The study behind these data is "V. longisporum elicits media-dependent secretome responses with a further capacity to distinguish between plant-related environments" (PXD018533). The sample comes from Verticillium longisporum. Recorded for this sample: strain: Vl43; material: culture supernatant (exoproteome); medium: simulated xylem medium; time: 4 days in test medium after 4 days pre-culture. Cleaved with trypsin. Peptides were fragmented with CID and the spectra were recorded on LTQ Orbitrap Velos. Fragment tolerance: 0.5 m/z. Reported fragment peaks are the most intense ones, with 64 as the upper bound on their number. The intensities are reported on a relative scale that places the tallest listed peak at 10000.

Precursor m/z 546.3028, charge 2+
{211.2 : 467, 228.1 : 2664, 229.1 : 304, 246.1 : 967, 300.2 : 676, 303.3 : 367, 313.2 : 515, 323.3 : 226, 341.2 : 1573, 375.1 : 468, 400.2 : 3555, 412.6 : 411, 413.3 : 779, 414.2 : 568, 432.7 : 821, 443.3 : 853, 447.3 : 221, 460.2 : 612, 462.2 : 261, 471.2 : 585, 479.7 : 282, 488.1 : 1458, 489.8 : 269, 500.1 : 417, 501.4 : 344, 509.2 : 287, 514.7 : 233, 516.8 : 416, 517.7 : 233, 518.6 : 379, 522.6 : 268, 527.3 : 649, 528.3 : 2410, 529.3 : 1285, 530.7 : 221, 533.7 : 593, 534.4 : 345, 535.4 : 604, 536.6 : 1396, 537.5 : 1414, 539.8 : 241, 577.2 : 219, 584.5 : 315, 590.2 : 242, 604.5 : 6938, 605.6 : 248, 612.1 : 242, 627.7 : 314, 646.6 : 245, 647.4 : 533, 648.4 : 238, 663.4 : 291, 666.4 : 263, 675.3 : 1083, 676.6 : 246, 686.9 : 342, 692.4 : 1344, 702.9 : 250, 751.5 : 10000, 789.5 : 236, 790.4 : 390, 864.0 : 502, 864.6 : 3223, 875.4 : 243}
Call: INIFGFPGAR - fair; else LNIFGFPGAR - speculative
Mass alone cannot separate the I and L versions.
Measured neutral mass: 1090.591 Da
Peak assignments under the best match:
751.5: y7
604.5: y6
400.2: y4
864.6: y8
228.1: b2
528.3: b5-NH3
341.2: b3
488.1: b4
537.5: precursor-H2O++
692.4: b6
675.3: b6-NH3
246.1: y2
432.7: y8++
527.3: b5-H2O
460.2: a4
471.2: b4-NH3
313.2: a3
211.2: b2-NH3
303.3: y3
605.6: y6 13C
789.5: b7
323.3: b3-H2O